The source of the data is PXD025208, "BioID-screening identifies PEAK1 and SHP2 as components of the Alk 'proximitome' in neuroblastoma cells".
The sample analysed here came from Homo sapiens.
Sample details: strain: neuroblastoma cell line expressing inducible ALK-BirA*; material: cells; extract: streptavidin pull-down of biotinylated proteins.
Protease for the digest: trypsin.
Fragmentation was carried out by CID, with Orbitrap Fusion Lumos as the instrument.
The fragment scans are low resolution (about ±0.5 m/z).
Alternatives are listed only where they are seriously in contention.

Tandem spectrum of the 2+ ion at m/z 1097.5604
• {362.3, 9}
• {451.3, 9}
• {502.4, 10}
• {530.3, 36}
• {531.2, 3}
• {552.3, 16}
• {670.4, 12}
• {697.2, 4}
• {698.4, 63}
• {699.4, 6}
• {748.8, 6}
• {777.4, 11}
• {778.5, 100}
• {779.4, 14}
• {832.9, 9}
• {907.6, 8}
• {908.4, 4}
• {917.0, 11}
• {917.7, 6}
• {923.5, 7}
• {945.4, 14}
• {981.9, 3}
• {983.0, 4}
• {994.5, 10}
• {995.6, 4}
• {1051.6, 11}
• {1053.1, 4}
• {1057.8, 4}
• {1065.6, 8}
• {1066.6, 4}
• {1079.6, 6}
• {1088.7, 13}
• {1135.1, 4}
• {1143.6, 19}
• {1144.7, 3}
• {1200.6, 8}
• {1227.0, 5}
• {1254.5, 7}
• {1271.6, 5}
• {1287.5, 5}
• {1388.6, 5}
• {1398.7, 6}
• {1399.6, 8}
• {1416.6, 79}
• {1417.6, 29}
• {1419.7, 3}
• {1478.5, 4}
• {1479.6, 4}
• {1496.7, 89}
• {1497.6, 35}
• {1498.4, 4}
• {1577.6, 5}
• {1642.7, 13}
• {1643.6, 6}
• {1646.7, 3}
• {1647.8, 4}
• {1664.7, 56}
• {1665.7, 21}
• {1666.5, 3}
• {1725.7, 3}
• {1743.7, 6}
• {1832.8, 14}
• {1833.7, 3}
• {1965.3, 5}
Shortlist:
  [TMTpro]-GPAPAPQQC[Methylthio]SEPETK[TMTpro], confident
Mods: a TMTpro tag on the N-terminus, methylthio (MMTS) blocking on C9 and a TMTpro tag on K15 | Theoretical neutral mass: 2193.1055 Da | Precursor error: +0.3 ppm | Share of listed intensity explained: 89% | Backbone bonds with an ion: 10 of 14 | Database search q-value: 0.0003 | Source protein: Rab-like protein 6 (RABL6, Q3YEC7) | Observed mass: 2193.106 Da | Order taken from the database: P2-A3, P4-A5, P6-Q7, P12-E13
Annotation: 362.3 (b1), 451.3 (y1), 502.4 (a3), 530.3 (b3), 531.2 (b3 isotope), 552.3 (y2), 670.4 (a5), 698.4 (b5), 699.4 (b5 isotope), 748.8 (y10++), 777.4 (b6-H2O), 778.5 (y4), 779.4 (y4 isotope), 832.9 (y12++), 907.6 (y5), 908.4 (y5 isotope), 917.0 (y14++), 923.5 (b7), 994.5 (y6), 995.6 (y6 isotope), 1051.6 (b8), 1088.7 (precursor-H2O++), 1143.6 (y7), 1144.7 (y7 isotope), 1200.6 (b9), 1254.5 (y8-NH3), 1271.6 (y8), 1287.5 (b10), 1388.6 (a11), 1398.7 (b11-H2O), 1416.6 (b11), 1417.6 (b11 isotope), 1479.6 (y10-NH3), 1496.7 (y10), 1497.6 (y10 isotope), 1642.7 (b13), 1643.6 (b13 isotope), 1646.7 (y12-H2O), 1647.8 (y12-NH3), 1664.7 (y12), 1665.7 (y12 isotope), 1725.7 (b14-H2O), 1743.7 (b14), 1832.8 (y14), 1833.7 (y14 isotope)